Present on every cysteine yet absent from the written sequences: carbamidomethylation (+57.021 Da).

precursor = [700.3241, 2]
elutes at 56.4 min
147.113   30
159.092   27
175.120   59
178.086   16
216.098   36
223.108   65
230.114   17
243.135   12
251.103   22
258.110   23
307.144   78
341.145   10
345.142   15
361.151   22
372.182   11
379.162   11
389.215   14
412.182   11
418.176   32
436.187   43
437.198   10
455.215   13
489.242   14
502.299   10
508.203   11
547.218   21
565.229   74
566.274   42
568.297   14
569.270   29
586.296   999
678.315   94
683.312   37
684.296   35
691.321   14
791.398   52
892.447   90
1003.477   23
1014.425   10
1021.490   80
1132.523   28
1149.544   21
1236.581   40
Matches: {"YSQETLLEECK": "almost certain"}
PTMs: only the fixed ones | Formula: C59H94N14O23S | Precursor mass error: -0.0 ppm | Matched intensity: 39% | Cleavages seen: 10 of 10 | Measured neutral mass: 1398.634 Da | Order not shown by the fragments: none
Identified fragments: 147.113 -> y1, 223.108 -> a2, 251.103 -> b2, 307.144 -> y2, 345.142 -> internal SQE, 361.151 -> b3-H2O, 379.162 -> b3, 418.176 -> y3-H2O, 436.187 -> y3, 508.203 -> b4, 547.218 -> y4-H2O, 565.229 -> y4, 566.274 -> y9-H2O++, 678.315 -> y5, 691.321 -> parent-H2O++, 791.398 -> y6, 892.447 -> y7, 1003.477 -> y8-H2O, 1021.490 -> y8, 1132.523 -> y9-NH3, 1149.544 -> y9, 1236.581 -> y10

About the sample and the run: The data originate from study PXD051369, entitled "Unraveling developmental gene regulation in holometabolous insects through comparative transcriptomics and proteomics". Source organism: Bombyx mori. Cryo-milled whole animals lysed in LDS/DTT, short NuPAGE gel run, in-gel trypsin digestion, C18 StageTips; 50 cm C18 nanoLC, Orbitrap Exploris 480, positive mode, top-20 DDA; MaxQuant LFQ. Recorded for this sample: material: whole animal; time: pupa, day 3 post-pupation; stage: pupa. Proteins were proteolysed with trypsin. Run on Orbitrap Exploris 480, fragmented with HCD.